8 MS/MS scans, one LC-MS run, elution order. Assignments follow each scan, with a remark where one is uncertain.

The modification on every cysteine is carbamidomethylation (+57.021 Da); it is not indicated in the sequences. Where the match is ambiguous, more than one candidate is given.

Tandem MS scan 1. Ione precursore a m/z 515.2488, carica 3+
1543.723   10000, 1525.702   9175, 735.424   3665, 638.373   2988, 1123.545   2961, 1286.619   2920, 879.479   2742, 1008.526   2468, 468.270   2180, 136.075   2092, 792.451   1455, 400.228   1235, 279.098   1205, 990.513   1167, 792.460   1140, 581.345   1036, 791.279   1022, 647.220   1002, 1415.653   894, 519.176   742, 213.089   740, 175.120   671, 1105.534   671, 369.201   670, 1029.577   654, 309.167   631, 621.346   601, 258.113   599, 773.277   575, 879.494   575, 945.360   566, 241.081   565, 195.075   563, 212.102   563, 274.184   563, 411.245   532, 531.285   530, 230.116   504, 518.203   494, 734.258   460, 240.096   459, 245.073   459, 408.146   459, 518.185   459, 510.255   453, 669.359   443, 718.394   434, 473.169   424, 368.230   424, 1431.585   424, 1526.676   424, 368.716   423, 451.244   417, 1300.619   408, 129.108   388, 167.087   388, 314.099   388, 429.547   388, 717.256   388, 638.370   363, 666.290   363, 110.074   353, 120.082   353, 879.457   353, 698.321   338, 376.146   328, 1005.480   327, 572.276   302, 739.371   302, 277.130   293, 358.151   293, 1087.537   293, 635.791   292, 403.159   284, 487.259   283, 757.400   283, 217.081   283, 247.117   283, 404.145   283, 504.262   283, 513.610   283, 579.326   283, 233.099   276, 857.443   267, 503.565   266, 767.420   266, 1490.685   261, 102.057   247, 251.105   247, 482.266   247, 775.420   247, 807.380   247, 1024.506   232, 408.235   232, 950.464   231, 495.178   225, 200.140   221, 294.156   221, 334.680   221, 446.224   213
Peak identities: y1 +R (175.120); y2 +V (274.184); y4 +QE (531.285); y5^2 +H (334.680); y6 +V (767.420); y8 +EQ (1024.506); y10 +EF (1300.619); y11 +D (1415.653); b10^2 (635.791); immonium H (110.074); immonium F (120.082)
ID: KDEFEQVHQEVR (prob. 30%)

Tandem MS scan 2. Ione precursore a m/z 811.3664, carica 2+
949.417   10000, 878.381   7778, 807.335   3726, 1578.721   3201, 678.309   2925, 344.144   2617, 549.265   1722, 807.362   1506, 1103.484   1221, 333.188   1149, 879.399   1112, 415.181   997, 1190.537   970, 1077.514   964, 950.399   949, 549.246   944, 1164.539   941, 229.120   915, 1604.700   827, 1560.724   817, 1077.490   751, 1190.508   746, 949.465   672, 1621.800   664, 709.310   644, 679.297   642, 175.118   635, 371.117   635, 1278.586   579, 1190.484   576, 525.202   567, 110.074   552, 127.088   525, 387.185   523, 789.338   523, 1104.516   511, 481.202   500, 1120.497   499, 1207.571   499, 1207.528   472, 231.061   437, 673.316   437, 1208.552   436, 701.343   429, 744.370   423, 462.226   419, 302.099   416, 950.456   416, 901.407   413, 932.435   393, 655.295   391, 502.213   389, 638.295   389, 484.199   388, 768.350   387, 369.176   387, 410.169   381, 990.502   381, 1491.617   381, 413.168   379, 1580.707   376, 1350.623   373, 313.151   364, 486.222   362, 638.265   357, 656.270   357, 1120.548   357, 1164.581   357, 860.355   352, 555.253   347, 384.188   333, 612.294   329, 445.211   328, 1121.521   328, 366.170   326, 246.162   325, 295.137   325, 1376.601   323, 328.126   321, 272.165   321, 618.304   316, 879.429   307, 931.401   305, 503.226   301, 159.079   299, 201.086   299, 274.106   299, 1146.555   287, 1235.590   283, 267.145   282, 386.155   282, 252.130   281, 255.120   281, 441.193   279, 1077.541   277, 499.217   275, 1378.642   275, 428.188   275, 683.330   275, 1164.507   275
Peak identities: none
ID: unassigned

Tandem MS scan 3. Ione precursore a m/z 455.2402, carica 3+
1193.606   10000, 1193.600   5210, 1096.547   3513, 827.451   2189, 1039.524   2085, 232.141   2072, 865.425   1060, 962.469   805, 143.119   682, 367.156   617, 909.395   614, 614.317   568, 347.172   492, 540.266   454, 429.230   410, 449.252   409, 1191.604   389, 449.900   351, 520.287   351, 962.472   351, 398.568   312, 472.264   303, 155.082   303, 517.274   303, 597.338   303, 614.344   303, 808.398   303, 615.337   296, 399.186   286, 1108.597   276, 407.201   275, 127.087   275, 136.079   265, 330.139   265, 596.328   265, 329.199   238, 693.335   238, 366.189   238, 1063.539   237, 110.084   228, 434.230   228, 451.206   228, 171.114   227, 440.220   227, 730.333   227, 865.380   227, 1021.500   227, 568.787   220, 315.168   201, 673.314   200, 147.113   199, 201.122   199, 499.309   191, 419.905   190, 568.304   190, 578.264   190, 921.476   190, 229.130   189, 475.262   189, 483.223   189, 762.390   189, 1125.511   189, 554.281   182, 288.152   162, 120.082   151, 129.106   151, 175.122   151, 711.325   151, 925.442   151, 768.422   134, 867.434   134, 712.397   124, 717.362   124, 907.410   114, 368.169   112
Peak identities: y2 +GR (232.141); y3 +D (347.172); y5 +GL (517.274); y6 +P (614.317); y8 +GR (827.451); y10 +PD (1039.524); y11 +G (1096.547); y11^3 (366.189); y12 +P (1193.600); b2 +GI (171.114); y3-NH3 (330.139); y9-NH3 (925.442); y10-H2O (1021.500); y11-NH3^2 (540.266); a2 (143.119); int(PG-CO) (127.087); int(PG) (155.082)
ID: GIPGPDGRPGLDGR (prob. 90%)
Calculated monoisotopic mass: 1362.7004 Da | Cleavages seen: 8 of 13

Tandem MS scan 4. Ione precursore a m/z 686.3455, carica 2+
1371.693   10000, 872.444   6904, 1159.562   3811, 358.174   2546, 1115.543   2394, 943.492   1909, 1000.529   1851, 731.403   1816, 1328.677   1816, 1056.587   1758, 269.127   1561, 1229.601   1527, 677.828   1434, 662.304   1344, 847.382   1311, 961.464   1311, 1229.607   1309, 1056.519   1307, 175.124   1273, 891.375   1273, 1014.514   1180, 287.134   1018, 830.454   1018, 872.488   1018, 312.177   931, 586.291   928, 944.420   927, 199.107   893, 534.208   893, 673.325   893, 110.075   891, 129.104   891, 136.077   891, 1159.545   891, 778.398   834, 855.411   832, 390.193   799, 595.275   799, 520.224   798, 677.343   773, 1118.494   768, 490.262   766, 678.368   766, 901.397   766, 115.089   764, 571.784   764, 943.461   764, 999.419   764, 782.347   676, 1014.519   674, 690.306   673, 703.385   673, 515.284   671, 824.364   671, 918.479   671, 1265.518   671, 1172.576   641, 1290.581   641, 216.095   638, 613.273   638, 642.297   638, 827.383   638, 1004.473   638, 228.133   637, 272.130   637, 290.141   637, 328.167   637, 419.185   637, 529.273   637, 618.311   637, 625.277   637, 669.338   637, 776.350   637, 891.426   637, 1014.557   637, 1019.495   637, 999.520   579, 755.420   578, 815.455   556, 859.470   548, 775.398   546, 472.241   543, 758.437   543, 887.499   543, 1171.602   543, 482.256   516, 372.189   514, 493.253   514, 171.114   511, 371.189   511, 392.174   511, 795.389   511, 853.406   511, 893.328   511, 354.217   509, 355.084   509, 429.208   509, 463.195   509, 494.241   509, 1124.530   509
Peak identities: none
ID: unidentified

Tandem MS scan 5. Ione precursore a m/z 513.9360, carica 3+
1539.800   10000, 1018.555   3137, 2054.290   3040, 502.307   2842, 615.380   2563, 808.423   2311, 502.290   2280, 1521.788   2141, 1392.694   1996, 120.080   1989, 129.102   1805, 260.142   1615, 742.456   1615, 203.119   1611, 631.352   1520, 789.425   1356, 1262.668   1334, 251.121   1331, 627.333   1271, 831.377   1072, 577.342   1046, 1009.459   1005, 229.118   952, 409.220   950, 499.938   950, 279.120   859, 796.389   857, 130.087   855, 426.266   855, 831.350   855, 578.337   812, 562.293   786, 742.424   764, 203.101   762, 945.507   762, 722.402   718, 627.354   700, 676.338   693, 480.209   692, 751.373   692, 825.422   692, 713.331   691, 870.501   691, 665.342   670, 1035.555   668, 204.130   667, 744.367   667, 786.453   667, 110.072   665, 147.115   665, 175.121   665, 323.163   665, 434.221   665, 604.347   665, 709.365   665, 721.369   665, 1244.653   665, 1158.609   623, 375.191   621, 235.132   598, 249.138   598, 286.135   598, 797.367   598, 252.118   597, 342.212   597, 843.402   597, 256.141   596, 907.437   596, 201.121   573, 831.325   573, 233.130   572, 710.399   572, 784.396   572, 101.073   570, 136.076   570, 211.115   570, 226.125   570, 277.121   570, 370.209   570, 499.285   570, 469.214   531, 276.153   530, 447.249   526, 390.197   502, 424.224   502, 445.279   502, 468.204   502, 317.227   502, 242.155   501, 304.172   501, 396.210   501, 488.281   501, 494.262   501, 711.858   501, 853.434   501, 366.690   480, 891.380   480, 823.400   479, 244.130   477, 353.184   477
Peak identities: y1 +K (147.115); y3 +VA (317.227); y5 +PY (577.342); y8 +SGS (808.423); y10 +PI (1018.555); y12^2 +DK (631.352); y13 +M (1392.694); b2 +FM (279.120); b6^2 (366.690); y1-H2O (129.102); y1-NH3 (130.087); y2-NH3 (201.121); y8-NH3^2 (396.210); y12-NH3 (1244.653); a2 (251.121); prec (1539.800); immonium F (120.080); immonium Y (136.076)
ID: FMDKPISGSPYVAK (prob. 65%)

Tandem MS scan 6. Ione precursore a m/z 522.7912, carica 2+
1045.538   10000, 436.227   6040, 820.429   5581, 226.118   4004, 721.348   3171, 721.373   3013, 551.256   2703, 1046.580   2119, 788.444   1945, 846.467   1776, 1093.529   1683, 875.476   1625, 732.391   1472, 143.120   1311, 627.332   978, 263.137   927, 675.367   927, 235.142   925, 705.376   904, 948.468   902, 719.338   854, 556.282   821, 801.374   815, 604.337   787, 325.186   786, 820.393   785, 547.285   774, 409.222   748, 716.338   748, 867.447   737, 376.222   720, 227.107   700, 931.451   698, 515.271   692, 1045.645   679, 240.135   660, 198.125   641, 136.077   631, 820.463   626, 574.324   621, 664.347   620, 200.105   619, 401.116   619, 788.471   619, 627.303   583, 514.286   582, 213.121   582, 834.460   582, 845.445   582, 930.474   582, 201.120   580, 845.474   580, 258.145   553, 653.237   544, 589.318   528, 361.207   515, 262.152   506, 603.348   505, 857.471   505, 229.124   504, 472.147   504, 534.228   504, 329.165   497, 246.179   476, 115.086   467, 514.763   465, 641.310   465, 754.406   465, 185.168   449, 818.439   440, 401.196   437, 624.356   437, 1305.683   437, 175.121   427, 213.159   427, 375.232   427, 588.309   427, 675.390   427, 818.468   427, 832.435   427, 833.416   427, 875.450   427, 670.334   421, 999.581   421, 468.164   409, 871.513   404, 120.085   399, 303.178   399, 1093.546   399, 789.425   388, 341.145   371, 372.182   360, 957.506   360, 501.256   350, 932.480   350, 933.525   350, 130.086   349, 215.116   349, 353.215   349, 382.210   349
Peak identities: y1 +R (175.121); y2 +S (262.152); y3 +L (375.232); y5 +EV (603.348); y6 +E (732.391); y7 +L (845.474); b2 +AQ (200.105); b6 (670.334)
ID: AQLEEVLSR (prob. 50%)
Looks chimeric with: VYLVPENEAHLGAR, charge 3, m/z 523.28; its peaks: b2 (263.137); y3 (303.178); b3 (376.222); y6 (624.356); y8 (867.447); y10 (1093.546)

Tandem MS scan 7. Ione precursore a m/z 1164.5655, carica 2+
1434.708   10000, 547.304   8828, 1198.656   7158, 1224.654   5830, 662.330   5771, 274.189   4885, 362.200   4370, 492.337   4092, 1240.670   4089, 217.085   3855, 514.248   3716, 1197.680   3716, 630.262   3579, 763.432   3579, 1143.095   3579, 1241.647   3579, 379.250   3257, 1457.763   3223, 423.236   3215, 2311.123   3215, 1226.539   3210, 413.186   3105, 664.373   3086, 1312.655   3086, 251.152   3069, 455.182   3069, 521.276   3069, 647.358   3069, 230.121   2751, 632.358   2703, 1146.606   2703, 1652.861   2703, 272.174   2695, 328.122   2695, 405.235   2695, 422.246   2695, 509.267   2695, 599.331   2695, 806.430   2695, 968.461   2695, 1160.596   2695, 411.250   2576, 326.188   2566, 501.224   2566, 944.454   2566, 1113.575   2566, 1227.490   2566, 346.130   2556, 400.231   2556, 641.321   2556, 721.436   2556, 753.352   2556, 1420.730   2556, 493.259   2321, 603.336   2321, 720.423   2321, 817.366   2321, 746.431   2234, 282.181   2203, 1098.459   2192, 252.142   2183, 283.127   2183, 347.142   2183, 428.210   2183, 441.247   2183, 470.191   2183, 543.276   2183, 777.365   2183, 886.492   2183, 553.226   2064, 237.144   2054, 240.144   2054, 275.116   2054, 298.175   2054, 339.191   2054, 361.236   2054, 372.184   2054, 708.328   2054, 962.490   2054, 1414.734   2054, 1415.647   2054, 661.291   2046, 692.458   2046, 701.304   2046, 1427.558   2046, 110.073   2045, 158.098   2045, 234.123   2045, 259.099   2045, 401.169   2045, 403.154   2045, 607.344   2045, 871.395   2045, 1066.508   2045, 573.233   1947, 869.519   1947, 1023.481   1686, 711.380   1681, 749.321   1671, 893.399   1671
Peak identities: none
ID: unassigned

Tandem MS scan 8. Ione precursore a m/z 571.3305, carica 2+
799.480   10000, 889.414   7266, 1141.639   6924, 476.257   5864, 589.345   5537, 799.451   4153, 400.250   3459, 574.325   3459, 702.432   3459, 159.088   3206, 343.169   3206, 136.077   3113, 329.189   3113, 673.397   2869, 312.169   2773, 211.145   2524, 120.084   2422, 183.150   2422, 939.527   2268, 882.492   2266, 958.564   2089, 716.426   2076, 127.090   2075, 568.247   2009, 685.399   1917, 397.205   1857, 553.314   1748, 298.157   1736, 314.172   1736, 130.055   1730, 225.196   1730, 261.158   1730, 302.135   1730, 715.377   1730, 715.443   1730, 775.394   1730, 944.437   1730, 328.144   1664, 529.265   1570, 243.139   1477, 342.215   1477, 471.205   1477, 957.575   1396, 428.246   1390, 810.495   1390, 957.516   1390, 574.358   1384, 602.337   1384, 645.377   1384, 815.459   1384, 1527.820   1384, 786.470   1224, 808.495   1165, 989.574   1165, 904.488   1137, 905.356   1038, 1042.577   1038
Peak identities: y3 +PGR (329.189); y4 +F (476.257); y5 +I (589.345); y6 +L (702.432); y7 +P (799.480); y7^2 (400.250); y9 +GW (1042.577); b5 (553.314); y3-NH3 (312.169); y6-NH3 (685.399)
ID: VGWPLIFPGR (prob. 95%)
Calculated monoisotopic mass: 1140.6444 Da | Cleavages seen: 6 of 9

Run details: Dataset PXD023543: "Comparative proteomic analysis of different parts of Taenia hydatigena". The sample analysed here came from Taenia hydatigena. Protein digestion was performed with trypsin. The mass spectrometer used for acquisition was TripleTOF 5600.